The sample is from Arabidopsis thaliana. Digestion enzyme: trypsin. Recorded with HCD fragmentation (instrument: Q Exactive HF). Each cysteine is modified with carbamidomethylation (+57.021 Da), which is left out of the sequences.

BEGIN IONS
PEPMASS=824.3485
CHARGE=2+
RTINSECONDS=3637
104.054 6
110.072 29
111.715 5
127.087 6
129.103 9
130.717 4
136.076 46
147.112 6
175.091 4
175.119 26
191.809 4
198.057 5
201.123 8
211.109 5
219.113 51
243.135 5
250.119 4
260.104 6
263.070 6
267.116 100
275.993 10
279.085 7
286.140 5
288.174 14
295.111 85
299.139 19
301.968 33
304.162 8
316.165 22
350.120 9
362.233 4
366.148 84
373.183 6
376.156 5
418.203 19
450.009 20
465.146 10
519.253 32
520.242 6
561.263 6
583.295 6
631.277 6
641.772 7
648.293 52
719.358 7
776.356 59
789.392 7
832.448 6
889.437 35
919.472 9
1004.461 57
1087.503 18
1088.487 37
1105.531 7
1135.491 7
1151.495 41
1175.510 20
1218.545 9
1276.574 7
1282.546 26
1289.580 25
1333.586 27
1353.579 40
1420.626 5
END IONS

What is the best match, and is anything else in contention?
YMAMM[Oxidation]DLQETNER - very high

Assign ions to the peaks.
104.054 -> immonium M; 136.076 -> immonium Y; 175.119 -> y_1; 263.070 -> internal M[Oxidation]D; 267.116 -> a_2; 279.085 -> internal MM[Oxidation]; 295.111 -> b_2; 304.162 -> y_2; 350.120 -> internal AMM[Oxidation]; 366.148 -> b_3; 376.156 -> internal M[Oxidation]DL; 418.203 -> y_3; 465.146 -> internal AMM[Oxidation]D; 519.253 -> y_4; 631.277 -> y_5-17; 641.772 -> y_10(2+); 648.293 -> y_5; 776.356 -> y_6; 889.437 -> y_7; 1004.461 -> y_8; 1087.503 -> y_9-64; 1151.495 -> y_9; 1218.545 -> y_10-64; 1282.546 -> y_10; 1289.580 -> y_11-64; 1353.579 -> y_11; 1420.626 -> y_12-64

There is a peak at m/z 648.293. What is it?
m/z 648.293 is due to y_5, that is, the last 5 residues (ETNER), charge 1+.

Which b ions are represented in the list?
b2 and b3.

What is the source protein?
NADP-dependent malic enzyme 4, chloroplastic (NADP-ME4, Q9CA83), residues 164 to 176; number of other genes with the same peptide: 2.